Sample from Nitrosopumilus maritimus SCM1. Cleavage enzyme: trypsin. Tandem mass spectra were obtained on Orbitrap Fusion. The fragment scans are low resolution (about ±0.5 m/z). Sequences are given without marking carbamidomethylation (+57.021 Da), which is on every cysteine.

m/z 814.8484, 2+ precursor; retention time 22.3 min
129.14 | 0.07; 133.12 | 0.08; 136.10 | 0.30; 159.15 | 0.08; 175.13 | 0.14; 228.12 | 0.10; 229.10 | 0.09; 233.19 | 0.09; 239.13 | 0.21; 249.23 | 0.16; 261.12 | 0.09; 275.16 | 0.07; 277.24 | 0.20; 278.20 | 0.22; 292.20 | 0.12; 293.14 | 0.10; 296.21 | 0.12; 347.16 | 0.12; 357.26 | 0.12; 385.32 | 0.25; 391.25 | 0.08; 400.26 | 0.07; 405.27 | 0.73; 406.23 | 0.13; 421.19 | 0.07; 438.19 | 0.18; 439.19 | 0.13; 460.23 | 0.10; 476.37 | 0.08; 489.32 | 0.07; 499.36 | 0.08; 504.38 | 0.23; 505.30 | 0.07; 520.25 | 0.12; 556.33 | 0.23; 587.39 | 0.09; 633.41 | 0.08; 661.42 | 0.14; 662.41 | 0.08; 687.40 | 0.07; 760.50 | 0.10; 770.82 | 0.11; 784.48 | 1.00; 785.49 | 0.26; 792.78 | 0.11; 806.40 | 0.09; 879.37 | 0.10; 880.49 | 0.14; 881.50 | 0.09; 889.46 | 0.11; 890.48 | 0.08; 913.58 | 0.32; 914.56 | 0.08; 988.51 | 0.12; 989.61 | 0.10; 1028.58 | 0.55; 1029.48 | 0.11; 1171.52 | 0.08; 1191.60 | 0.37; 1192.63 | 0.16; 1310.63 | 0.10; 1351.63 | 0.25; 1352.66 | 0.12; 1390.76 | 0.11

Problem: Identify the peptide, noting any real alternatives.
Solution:
1) YNCYDEPMGNPLR [99%]

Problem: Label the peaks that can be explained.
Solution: 175.13 -> y(1), 261.12 -> b(2)-NH3, 278.20 -> b(2), 385.32 -> y(3), 421.19 -> b(3)-NH3, 438.19 -> b(3), 499.36 -> y(4), 556.33 -> y(5), 687.40 -> y(6), 784.48 -> y(7), 785.49 -> y(7)+i, 913.58 -> y(8), 914.56 -> y(8)+i, 1028.58 -> y(9), 1029.48 -> y(9)+i, 1191.60 -> y(10), 1192.63 -> y(10)+i, 1351.63 -> y(11), 1352.66 -> y(11)+i